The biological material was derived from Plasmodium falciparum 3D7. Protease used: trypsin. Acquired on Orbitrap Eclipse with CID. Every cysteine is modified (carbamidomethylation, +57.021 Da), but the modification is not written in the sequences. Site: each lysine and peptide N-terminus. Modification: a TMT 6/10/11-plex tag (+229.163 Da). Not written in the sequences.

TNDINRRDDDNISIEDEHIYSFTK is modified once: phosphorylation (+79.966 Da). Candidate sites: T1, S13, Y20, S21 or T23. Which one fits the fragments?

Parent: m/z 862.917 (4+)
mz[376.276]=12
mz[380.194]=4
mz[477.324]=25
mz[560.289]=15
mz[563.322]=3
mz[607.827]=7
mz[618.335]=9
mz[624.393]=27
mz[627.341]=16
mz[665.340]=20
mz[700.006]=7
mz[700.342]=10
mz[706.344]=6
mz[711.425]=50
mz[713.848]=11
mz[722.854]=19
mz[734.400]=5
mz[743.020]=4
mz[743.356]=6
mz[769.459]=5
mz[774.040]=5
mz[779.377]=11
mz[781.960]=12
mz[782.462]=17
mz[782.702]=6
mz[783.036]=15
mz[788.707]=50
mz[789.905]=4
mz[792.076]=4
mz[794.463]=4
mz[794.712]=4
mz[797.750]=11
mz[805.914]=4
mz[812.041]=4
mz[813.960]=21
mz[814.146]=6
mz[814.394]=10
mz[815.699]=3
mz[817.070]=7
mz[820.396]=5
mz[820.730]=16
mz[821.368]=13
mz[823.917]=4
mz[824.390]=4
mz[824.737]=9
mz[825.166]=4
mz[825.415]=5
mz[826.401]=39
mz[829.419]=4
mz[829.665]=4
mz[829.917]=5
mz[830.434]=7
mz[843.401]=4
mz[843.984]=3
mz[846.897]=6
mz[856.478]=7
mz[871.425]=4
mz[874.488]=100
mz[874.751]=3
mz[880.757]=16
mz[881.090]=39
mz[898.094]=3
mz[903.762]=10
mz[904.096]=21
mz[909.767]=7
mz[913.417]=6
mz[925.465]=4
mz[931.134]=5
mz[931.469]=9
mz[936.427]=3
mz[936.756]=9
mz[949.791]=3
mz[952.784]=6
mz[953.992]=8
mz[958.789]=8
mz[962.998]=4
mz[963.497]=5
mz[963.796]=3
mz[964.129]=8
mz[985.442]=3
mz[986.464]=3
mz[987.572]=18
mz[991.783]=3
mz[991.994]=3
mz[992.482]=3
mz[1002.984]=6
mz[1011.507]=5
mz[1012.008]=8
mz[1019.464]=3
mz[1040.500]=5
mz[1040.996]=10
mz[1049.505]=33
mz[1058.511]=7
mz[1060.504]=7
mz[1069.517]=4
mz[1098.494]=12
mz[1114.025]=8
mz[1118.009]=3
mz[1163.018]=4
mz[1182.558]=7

The site is S13, and the peptide is written TNDINRRDDDNIS[+79.9663]IEDEHIYSFTK. Checked against y8++ at 627.341, y5 at 874.488 and y6 at 987.572: S13 fits, no fit for Y20. It is S13, and not S21, that fits y4 at 711.425, y5 at 874.488 and y6 at 987.572. Fits S13, not T23: y3 at 624.393, y4 at 711.425 and y5 at 874.488.

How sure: high, 99%
Labelled peaks:
874.488 → y5
711.425 → y4
1049.505 → b16-H3PO4++
624.393 → y3
477.324 → y2
665.340 → b9++
722.854 → b10++
987.572 → y6
627.341 → y8++
560.289 → b3
821.368 → b18+++
376.276 → y1
1098.494 → b16++
713.848 → b10-H2O++
618.335 → y8-H2O++
1012.008 → y15-H3PO4++ M+1
964.129 → y21+++ M+1
1114.025 → b17-H3PO4++
953.992 → y14-H3PO4++
607.827 → b8++
856.478 → y5-H2O
1060.504 → y15++
1182.558 → b18-H3PO4++
913.417 → b20+++
1002.984 → y14++
1011.507 → y15-H3PO4++
380.194 → internal EHI
805.914 → y11++
1163.018 → b17++
991.994 → b15-H3PO4++
963.796 → y21+++
1118.009 → y16++